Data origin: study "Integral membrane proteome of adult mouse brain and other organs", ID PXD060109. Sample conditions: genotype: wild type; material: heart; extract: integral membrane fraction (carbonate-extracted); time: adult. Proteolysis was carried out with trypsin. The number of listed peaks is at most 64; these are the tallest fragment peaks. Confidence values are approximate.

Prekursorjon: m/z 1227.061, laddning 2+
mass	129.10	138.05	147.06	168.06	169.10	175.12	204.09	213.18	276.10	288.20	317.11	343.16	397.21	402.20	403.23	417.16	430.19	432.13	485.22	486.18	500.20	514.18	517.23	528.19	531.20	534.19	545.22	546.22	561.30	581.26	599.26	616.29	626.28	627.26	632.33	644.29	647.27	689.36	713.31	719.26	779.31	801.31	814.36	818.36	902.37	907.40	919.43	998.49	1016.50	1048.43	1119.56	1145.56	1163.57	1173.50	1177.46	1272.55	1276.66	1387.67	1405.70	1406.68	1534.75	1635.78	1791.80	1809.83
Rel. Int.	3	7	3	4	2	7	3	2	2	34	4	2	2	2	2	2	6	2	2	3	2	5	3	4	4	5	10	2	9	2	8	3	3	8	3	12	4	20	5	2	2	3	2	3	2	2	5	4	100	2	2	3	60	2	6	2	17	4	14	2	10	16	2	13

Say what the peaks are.
175.12 [y1+], 276.10 [internal C(pam)T], 288.20 [y2+], 317.11 [internal SDN], 343.16 [internal DNL], 403.23 [y3+], 417.16 [b4+], 430.19 [internal SDNL], 432.13 [internal DSDN], 514.18 [b5-NH3+], 531.20 [b5+], 534.19 [internal C(pam)TEE], 561.30 [y5+], 616.29 [a6+], 626.28 [b6-H2O+], 627.26 [b6-NH3+], 632.33 [y6+], 644.29 [b6+], 689.36 [y7+], 801.31 [b7-NH3+], 998.49 [y10-H2O+], 1016.50 [y10+], 1048.43 [b9+], 1145.56 [y11-H2O+], 1163.57 [y11+], 1177.46 [b10+], 1272.55 [b11-H2O+], 1276.66 [y12+], 1387.67 [y13-H2O+], 1405.70 [y13+], 1534.75 [y14+], 1635.78 [y15+], 1791.80 [y16-H2O+], 1809.83 [y16+]

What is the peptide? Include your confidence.
* VDSDNLC(pam)TEEIFPTEGAGTDLR: 0.90

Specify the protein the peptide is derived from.
NADH-ubiquinone oxidoreductase 75 kDa subunit, mitochondrial (Ndufs1, Q91VD9), residues 361 to 382.